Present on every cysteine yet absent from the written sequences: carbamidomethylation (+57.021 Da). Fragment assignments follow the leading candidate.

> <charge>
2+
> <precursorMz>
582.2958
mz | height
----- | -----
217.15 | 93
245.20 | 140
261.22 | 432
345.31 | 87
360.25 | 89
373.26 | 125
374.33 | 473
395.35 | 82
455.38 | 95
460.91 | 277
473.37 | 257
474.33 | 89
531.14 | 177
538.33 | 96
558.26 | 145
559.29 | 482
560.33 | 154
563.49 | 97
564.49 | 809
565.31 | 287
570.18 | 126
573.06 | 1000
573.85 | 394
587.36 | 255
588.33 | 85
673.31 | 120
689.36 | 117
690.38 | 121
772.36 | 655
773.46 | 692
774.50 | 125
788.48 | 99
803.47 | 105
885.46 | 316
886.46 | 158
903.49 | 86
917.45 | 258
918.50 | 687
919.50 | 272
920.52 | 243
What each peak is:
| m/z | ion |
|---|---|
| 261.22 | y3 +GGK |
| 374.33 | y4 +L |
| 473.37 | y5 +V |
| 587.36 | y6 +N |
| 773.46 | y7 +W |
| 920.52 | y8 +F |
| 460.91 | y8^2 |
| 903.49 | b7 |
| 373.26 | b3-H2O |
| 559.29 | b4-H2O |
| 673.31 | b5-H2O |
| 772.36 | b6-H2O |
| 885.46 | b7-H2O |
| 573.06 | parent-H2O^2 |
| 474.33 | y5 M+1 |
| 588.33 | y6 M+1 |
| 774.50 | y7 M+1 |
Top candidate: ENFWNVLGGK (99%)
Modifications: none | Molecular formula: C54H78N14O15 | Mass error: -0.1 ppm | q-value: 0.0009 | Precursor neutral mass: 1162.577 Da

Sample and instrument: The sample comes from Magallana gigas. The sample: material: gill mitochondria; extract: phosphoprotein-enriched mitochondrial proteins. The protease used was trypsin. Fragment tolerance: 0.5 m/z.